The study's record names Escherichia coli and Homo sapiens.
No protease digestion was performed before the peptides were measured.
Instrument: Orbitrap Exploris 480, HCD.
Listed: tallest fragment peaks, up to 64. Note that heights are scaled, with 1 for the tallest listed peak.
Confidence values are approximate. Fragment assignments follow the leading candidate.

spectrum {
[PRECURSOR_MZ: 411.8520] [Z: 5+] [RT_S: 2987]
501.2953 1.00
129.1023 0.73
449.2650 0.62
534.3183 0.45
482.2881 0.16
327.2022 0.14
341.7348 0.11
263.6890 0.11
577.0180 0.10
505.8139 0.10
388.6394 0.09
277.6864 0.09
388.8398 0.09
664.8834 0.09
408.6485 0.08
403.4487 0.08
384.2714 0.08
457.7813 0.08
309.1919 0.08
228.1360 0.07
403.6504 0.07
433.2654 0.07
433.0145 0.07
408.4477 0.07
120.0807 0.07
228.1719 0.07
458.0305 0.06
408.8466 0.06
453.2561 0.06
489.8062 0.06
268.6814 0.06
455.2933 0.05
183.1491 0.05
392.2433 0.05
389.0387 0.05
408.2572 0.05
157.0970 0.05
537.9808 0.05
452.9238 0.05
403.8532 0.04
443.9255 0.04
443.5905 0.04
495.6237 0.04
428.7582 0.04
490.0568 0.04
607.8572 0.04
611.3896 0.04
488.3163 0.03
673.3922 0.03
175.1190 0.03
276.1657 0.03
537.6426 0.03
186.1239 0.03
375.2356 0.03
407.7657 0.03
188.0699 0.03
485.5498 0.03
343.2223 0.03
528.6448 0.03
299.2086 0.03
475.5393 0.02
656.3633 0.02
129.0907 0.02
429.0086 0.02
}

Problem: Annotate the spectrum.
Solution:
| m/z | ion |
|---|---|
| 175.1190 | y1 |
| 276.1657 | y2 |
| 375.2356 | y3 |
| 488.3163 | y4 |
| 407.7657 | y7²⁺ |
| 343.2223 | y9³⁺ |
| 392.2433 | y10³⁺ |
| 673.3922 | y12²⁺ |
| 449.2650 | y12³⁺ |
| 482.2881 | y13³⁺ |
| 501.2953 | y14³⁺ |
| 534.3183 | y15³⁺ |
| 577.0180 | y16³⁺ |
| 228.1360 | b2 |
| 327.2022 | b3 |
| 455.2933 | b4 |
| 277.6864 | b5²⁺ |
| 611.3896 | b6 |
| 505.8139 | y9-NH3²⁺ |
| 607.8572 | y11-NH3²⁺ |
| 664.8834 | y12-NH3²⁺ |
| 309.1919 | b3-H2O |
| 268.6814 | b5-H2O²⁺ |
| 299.2086 | a3 |
| 408.4477 | parent-NH3⁵⁺ |
| 129.1023 | VG-CO internal |
| 157.0970 | VG internal |
| 228.1719 | KV internal |
| 120.0807 | immonium F |
| 408.6485 | parent-NH3⁵⁺ M+1 |
| 408.8466 | parent-NH3⁵⁺ M+2 |

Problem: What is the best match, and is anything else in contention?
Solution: [Acetyl]-GKVKVGVNGFGRIGRLVTR
Confidence in the match: confident, 99%

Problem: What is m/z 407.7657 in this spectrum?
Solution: You are looking at y7²⁺ at m/z 407.7657, which corresponds to the last 7 residues (IGRLVTR), charge 2+.